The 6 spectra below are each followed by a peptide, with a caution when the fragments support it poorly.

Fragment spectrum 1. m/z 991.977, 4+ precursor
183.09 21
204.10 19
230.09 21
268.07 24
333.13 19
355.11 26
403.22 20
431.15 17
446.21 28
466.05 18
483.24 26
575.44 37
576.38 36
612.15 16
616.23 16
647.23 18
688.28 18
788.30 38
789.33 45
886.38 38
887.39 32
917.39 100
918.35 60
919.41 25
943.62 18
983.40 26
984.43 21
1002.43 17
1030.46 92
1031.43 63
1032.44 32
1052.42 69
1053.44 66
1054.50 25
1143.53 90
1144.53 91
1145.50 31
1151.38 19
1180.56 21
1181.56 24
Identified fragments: nothing assigned
Rank 1: not identified

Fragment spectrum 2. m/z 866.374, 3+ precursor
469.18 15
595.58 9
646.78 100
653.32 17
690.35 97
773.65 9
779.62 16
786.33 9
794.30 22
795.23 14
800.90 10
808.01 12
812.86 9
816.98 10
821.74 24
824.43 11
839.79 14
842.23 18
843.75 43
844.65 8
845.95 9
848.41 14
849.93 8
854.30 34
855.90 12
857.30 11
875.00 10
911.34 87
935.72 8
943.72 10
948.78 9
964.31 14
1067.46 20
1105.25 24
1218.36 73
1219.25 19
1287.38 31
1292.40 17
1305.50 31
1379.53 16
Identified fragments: nothing assigned
Rank 1: unknown

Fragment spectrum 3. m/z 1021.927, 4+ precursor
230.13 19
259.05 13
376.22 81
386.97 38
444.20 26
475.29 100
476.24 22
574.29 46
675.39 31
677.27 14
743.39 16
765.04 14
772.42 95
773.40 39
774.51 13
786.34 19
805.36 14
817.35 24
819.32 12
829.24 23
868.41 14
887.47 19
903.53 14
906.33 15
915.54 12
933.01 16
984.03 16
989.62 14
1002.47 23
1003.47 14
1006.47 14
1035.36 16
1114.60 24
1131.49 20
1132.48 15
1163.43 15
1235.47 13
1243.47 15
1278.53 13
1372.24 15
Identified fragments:
| m/z | ion |
|---|---|
| 376.22 | y1 |
| 475.29 | y2 |
| 574.29 | y3 |
| 675.39 | y4 |
| 772.42 | y5 |
| 386.97 | y5^2 |
| 887.47 | y6 |
| 1002.47 | y7 |
| 1131.49 | y8 |
| 444.20 | b2 |
| 817.35 | b5 |
| 1163.43 | b17^2 |
| 868.41 | b13-H3PO4^2 |
| 933.01 | b14-H3PO4^2 |
| 1006.47 | b15-H3PO4^2 |
| 1372.24 | b21-H3PO4^2 |
| 1114.60 | b17-H3PO4^2 or y8-NH3 |
| 1243.47 | y19-H2O^2 or b19-H3PO4^2 |
| 476.24 | y2+i |
| 773.40 | y5+i |
| 1003.47 | y7+i |
| 1132.48 | y8+i |
Rank 1: (tmt)-VDEEDS(ph)DEESHHDEM(ox)SEQEEELEDDPTVVK(tmt)
Assignment confidence: 0.65
Not ruled out: (tmt)-VDEEDSDEES(ph)HHDEM(ox)SEQEEELEDDPTVVK(tmt), 0.30

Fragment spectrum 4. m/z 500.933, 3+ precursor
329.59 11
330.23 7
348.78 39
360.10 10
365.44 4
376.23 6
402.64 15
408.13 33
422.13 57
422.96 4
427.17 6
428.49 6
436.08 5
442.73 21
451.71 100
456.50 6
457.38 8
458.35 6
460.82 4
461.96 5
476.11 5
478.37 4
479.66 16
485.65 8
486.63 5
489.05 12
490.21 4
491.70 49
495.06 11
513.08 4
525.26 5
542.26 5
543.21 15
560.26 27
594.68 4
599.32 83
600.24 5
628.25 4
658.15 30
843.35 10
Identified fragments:
| m/z | ion |
|---|---|
| 376.23 | y1 |
| 543.21 | y2 |
| 658.15 | y3 |
| 329.59 | y3^2 |
| 451.71 | y5^2 |
| 599.32 | b4 |
| 348.78 | b5^2 |
| 843.35 | b6 |
| 422.13 | b6^2 |
| 479.66 | b7^2 |
| 525.26 | y2-H2O |
| 560.26 | y3-H3PO4 |
| 402.64 | y5-H3PO4^2 |
| 442.73 | y5-H2O^2 |
| 457.38 | a3 |
| 495.06 | parent-H2O^3 |
| 600.24 | b4+i |
Rank 1: (tmt)-VVGNPFDS(ph)K(tmt)
Assignment confidence: 0.99
Not ruled out: none

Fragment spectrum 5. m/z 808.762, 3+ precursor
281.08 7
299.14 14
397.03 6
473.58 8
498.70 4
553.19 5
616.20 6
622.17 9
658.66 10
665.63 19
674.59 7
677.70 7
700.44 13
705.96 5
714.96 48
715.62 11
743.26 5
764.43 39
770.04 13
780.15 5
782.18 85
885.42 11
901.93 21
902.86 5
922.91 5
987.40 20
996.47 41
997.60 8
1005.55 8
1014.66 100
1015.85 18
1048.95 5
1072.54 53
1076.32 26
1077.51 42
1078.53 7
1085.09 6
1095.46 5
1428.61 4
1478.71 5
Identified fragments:
| m/z | ion |
|---|---|
| 553.19 | y5 |
| 700.44 | y6 |
| 996.47 | y10 |
| 498.70 | y10^2 |
| 1095.46 | y11 |
| 1478.71 | y16 |
| 901.93 | y19^2 |
| 1014.66 | y21^2 |
| 397.03 | b1 |
| 622.17 | b3 |
| 1428.61 | b12 |
| 714.96 | b12^2 |
| 1077.51 | b20^2 |
| 1005.55 | y21-H2O^2 |
| 616.20 | b11-H3PO4^2 |
| 705.96 | b12-H2O^2 |
| 743.26 | b14-H3PO4^2 |
| 922.91 | b18-H3PO4^2 |
| 1072.54 | a8 |
| 473.58 | b6^2 or b7-H3PO4^2 |
| 665.63 | b11^2 or b12-H3PO4^2 |
| 997.60 | y10+i |
Rank 1: (tmt)-S(ph)PQPARPGSAAVPGAAFAPIPR
Assignment confidence: 0.99
Not ruled out: none

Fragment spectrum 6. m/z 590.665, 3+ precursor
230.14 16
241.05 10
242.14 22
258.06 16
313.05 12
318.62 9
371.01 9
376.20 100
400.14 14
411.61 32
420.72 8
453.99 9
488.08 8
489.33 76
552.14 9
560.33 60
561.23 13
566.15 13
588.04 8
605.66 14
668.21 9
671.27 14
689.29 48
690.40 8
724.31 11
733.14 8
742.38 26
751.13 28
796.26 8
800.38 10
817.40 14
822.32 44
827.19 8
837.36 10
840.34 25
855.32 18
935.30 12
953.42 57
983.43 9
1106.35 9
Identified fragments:
| m/z | ion |
|---|---|
| 376.20 | y1 |
| 489.33 | y2 |
| 560.33 | y3 |
| 689.29 | y4 |
| 817.40 | y5 |
| 552.14 | y8^2 |
| 668.21 | b4 |
| 840.34 | b6 |
| 420.72 | b6^2 |
| 953.42 | b7 |
| 605.66 | b9^2 |
| 800.38 | y5-NH3 |
| 742.38 | b6-H3PO4 |
| 822.32 | b6-H2O |
| 411.61 | b6-H2O^2 |
| 671.27 | b5-H3PO4 or y4-H2O |
| 561.23 | y3+i |
| 690.40 | y4+i |
Rank 1: (tmt)-IS(ph)GTTALQEALK(tmt)
Assignment confidence: 0.90
Not ruled out: (tmt)-ISGT(ph)TALQEALK(tmt), 0.05

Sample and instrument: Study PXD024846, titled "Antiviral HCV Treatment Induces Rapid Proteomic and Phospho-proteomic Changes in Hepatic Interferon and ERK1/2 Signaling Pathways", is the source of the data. The sample was prepared from Homo sapiens. Lysates reduced, alkylated, methanol/chloroform precipitated, LysC/trypsin digested, TMT10plex labelled, pooled; Fe-NTA phosphopeptide enrichment; nanoLC C18 Orbitrap, SPS-MS3 (HCD) and a second HCD-MS2 ion-trap analysis. Measurements were performed with Orbitrap Fusion as the instrument. MS2 resolution: low (0.5 m/z tolerance).